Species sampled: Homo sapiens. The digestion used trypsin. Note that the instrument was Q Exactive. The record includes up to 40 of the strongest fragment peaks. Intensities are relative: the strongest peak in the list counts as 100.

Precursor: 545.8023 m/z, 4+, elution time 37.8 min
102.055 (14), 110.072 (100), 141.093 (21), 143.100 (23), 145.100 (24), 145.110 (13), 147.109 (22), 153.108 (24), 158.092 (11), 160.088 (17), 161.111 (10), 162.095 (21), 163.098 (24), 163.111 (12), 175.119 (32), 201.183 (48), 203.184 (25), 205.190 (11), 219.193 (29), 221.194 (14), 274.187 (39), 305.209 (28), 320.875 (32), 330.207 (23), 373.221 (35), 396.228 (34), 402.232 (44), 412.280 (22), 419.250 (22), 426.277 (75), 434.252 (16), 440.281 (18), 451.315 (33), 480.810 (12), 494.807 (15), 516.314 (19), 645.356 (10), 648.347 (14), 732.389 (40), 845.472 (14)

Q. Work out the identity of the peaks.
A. 175.12 y1; 274.19 y2; 516.31 y4; 645.36 y5; 732.39 y6; 845.47 y7; 419.25 b1; 426.28 b2^2; 494.81 b3^2; 330.21 b3^3; 373.22 b4^3; 402.23 b5^3; 158.09 y1-17; 102.06 immonium E; 110.07 immonium H; 305.21 intact tag

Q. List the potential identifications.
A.
1) [iTRAQ8plex]-NK[iTRAQ8plex]HESMISELEVR (99%)

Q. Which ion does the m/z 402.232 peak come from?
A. That peak, m/z 402.232, is b5^3: the first 5 residues (NKHES), charge 3+.